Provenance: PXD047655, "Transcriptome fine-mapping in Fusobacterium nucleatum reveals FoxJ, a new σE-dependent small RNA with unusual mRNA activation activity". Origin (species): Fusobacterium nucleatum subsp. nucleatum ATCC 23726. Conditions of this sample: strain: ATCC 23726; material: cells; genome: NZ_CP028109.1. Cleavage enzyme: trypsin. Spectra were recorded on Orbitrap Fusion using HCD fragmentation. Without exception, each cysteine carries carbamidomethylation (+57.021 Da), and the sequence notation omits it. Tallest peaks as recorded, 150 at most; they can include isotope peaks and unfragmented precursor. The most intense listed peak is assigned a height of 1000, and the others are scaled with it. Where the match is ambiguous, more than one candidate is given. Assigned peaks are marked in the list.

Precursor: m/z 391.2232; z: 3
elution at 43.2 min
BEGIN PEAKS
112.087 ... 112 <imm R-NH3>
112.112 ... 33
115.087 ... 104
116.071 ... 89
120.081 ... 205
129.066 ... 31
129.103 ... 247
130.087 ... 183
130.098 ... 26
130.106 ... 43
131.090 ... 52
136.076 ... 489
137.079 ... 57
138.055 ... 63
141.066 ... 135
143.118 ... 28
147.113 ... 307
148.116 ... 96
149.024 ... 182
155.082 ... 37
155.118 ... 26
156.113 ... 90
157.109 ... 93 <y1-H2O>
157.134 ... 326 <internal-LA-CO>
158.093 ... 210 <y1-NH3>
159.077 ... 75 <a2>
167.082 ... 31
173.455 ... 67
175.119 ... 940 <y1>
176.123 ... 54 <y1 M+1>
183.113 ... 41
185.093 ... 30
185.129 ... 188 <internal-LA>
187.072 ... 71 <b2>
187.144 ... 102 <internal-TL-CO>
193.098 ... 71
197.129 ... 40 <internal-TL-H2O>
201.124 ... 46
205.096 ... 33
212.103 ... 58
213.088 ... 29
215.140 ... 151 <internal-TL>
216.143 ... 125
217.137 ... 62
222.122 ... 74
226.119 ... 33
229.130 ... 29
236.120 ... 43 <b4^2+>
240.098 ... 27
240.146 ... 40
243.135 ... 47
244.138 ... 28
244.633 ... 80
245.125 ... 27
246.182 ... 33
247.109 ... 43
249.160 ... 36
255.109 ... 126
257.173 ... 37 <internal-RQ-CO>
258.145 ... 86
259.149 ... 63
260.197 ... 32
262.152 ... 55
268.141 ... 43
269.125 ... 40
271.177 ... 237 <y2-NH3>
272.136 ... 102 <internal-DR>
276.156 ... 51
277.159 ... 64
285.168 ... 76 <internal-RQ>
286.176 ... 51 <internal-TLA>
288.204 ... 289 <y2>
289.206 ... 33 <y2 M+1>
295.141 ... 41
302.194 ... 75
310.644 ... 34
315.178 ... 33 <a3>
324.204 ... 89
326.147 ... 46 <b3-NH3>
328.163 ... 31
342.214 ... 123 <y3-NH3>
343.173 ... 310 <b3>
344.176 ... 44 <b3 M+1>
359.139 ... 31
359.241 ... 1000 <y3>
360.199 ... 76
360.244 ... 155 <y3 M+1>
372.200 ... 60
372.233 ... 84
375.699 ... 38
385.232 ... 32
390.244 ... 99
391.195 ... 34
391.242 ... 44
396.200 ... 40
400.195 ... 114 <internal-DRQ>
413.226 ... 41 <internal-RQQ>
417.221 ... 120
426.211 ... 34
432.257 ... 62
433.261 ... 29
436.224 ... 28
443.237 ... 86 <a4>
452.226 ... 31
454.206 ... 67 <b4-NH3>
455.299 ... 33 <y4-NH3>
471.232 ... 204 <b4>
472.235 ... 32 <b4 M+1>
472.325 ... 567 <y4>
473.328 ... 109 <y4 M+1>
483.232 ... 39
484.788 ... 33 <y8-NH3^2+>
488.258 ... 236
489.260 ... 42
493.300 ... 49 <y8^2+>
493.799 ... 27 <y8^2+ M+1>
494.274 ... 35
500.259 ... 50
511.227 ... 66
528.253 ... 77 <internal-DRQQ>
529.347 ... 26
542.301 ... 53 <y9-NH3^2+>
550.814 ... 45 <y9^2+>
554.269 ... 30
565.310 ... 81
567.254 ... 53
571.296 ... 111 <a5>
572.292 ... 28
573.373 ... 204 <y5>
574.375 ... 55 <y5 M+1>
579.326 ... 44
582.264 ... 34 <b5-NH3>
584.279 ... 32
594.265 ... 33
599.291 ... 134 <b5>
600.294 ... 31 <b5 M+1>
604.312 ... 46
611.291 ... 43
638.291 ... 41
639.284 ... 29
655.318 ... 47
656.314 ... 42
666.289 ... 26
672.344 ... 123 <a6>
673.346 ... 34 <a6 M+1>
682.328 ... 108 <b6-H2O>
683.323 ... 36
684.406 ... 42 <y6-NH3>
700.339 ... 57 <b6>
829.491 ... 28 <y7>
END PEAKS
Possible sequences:
1. ADRQQTLAIR, 0.99
Calculated mass: 1170.6469 Da
Explained intensity: 54%
Taxon: Fusobacterium nucleatum